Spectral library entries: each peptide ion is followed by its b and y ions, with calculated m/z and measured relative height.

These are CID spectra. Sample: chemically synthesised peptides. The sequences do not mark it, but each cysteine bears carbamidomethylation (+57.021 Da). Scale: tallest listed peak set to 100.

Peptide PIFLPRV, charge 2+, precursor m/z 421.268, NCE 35
(211.144 27) <b2>
(358.213 9) <b3>
(362.729 13) <b6++>
(371.240 20) <y3>
(372.742 8) <y6++>
(471.297 4) <b4>
(484.324 12) <y4>
(631.393 100) <y5>
(724.450 2) <b6>
(744.477 5) <y6>

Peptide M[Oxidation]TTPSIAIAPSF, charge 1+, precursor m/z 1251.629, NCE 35
(421.208 2) <y4>
(534.292 2) <y5>
(605.329 7) <y6>
(647.307 4) <b6>
(718.344 10) <b7>
(805.445 1) <y8>
(831.428 21) <b8>
(902.465 100) <b9>
(999.518 2) <b10>
(1003.546 6) <y10>
(1086.550 17) <b11>
(1104.594 20) <y11>

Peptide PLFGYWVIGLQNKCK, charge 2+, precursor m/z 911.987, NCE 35
(307.143 8) <y2>
(358.213 4) <b3>
(415.234 4) <b4>
(424.226 1) <y7++>
(435.238 3) <y3>
(530.303 2) <y9++>
(549.281 9) <y4>
(578.297 19) <b5>
(623.342 3) <y10++>
(677.340 10) <y5>
(704.874 4) <y11++>
(733.385 14) <y12++>
(758.919 3) <b13++>
(764.377 28) <b6>
(790.424 17) <y6>
(806.919 74) <y13++>
(838.935 10) <b14++>
(847.445 100) <y7>
(863.445 60) <b7>
(960.530 64) <y8>
(976.529 33) <b8>
(1033.551 11) <b9>
(1059.598 39) <y9>
(1146.635 10) <b10>
(1245.677 48) <y10>
(1274.693 5) <b11>
(1388.736 3) <b12>
(1408.741 6) <y11>
(1465.762 14) <y12>
(1516.831 5) <b13>
(1612.830 5) <y13>
(1676.862 6) <b14>

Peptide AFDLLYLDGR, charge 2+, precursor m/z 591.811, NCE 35
(219.113 5) <b2>
(232.140 9) <y2>
(334.140 17) <b3>
(347.167 23) <y3>
(425.245 2) <y7++>
(447.224 16) <b4>
(460.251 38) <y4>
(482.759 8) <y8++>
(556.293 48) <y9++>
(560.308 77) <b5>
(623.315 100) <y5>
(723.371 29) <b6>
(736.399 37) <y6>
(836.455 20) <b7>
(849.483 10) <y7>
(951.482 8) <b8>
(964.510 22) <y8>
(1008.504 1) <b9>

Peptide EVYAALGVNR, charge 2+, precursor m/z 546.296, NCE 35
(175.119 1) <y1>
(229.118 6) <b2>
(289.162 14) <y2>
(315.190 2) <y6++>
(388.230 10) <y3>
(392.182 3) <b3>
(432.240 17) <y8++>
(445.252 100) <y4>
(463.219 6) <b4>
(481.775 3) <y9++>
(534.256 10) <b5>
(558.336 36) <y5>
(629.373 47) <y6>
(647.340 20) <b6>
(700.410 10) <y7>
(704.361 5) <b7>
(803.430 5) <b8>
(863.473 19) <y8>
(917.473 2) <b9>

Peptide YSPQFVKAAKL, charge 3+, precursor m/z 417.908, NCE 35
(251.103 10) <b2>
(388.755 1) <y7++>
(501.311 100) <y9++>
(544.827 5) <y10++>

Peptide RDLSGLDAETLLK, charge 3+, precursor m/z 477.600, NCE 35
(147.113 9) <y1>
(187.144 5) <y3++>
(260.197 21) <y2>
(265.140 2) <b5++>
(272.135 3) <b2>
(302.189 3) <y5++>
(321.682 41) <b6++>
(337.708 18) <y6++>
(373.281 12) <y3>
(379.196 33) <b7++>
(385.219 11) <b3>
(395.221 80) <y7++>
(414.714 64) <b8++>
(451.763 18) <y8++>
(472.251 2) <b4>
(523.790 3) <y10++>
(529.273 74) <b5>
(580.332 8) <y11++>
(586.301 44) <b11++>
(603.371 55) <y5>
(637.846 8) <y12++>
(642.357 100) <b6>
(674.408 47) <y6>
(757.384 23) <b7>
(789.435 58) <y7>
(828.421 3) <b8>

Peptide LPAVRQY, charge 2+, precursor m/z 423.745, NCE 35
(182.081 2) <y1>
(211.144 6) <b2>
(282.181 2) <b3>
(318.677 4) <y5++>
(333.208 3) <b6++>
(367.203 100) <y6++>
(381.250 1) <b4>
(466.241 6) <y3>
(537.351 2) <b5>
(565.309 5) <y4>
(636.346 24) <y5>
(665.409 2) <b6>
(733.399 13) <y6>

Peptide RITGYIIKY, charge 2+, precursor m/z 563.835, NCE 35
(182.081 1) <y1>
(310.176 14) <y2>
(423.260 4) <y3>
(473.298 2) <b8++>
(485.784 2) <y8++>
(536.344 3) <y4>
(591.325 6) <b5>
(704.409 37) <b6>
(817.493 100) <b7>
(945.588 7) <b8>

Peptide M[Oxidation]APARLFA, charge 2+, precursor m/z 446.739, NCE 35
(219.080 33) <b2>
(237.123 5) <y2>
(316.133 2) <b3>
(328.681 6) <b6++>
(337.703 21) <y6++>
(350.207 1) <y3>
(373.221 1) <y7++>
(387.170 2) <b4>
(402.215 50) <b7++>
(506.309 2) <y4>
(543.271 2) <b5>
(577.346 2) <y5>
(656.355 12) <b6>
(674.398 100) <y6>
(745.436 2) <y7>
(803.423 2) <b7>

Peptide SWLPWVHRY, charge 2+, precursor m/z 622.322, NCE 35
(182.081 4) <y1>
(274.119 41) <b2>
(338.182 7) <y2>
(380.698 4) <y5++>
(387.203 10) <b3>
(429.224 36) <y6++>
(475.241 19) <y3>
(484.255 2) <b4>
(485.767 37) <y7++>
(531.785 44) <b8++>
(574.310 11) <y4>
(578.806 28) <y8++>
(760.389 7) <y5>
(769.403 7) <b6>
(857.442 100) <y6>
(906.462 4) <b7>
(970.526 8) <y7>
(1062.563 6) <b8>

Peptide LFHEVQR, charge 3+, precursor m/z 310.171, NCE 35
(175.119 3) <y1>
(264.134 2) <b4++>
(266.148 1) <y4++>
(303.178 9) <y2>
(334.677 13) <y5++>
(398.219 3) <b3>
(402.246 2) <y3>
(408.212 100) <y6++>
(531.289 4) <y4>

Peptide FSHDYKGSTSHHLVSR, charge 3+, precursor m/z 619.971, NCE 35
(262.151 3) <y2>
(306.185 27) <y5++>
(361.219 17) <y3>
(372.167 7) <b3>
(374.714 10) <y6++>
(418.230 3) <y7++>
(474.303 50) <y4>
(487.194 17) <b4>
(540.781 30) <y10++>
(604.828 7) <y11++>
(611.362 27) <y5>
(624.276 7) <b11++>
(650.257 10) <b5>
(686.360 77) <y12++>
(692.805 27) <b12++>
(743.873 100) <y13++>
(748.421 10) <y6>
(749.347 20) <b13++>
(778.352 3) <b6>
(798.881 7) <b14++>
(812.403 37) <y14++>
(835.373 7) <b7>
(842.397 7) <b15++>
(855.919 7) <y15++>
(1080.554 7) <y10>
(1110.485 3) <b10>
(1247.544 7) <b11>

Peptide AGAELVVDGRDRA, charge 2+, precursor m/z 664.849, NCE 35
(246.156 16) <y2>
(329.146 9) <b4>
(345.170 2) <y6++>
(361.183 4) <y3>
(394.704 4) <y7++>
(442.230 14) <b5>
(444.238 7) <y8++>
(484.762 5) <b10++>
(500.780 36) <y9++>
(517.284 1) <y4>
(541.298 31) <b6>
(542.275 12) <b11++>
(565.302 6) <y10++>
(574.306 41) <y5>
(600.820 10) <y11++>
(620.326 25) <b12++>
(629.331 100) <y12++>
(640.366 5) <b7>
(689.333 2) <y6>
(755.393 16) <b8>
(788.401 2) <y7>
(887.469 4) <y8>
(968.516 5) <b10>
(1083.543 40) <b11>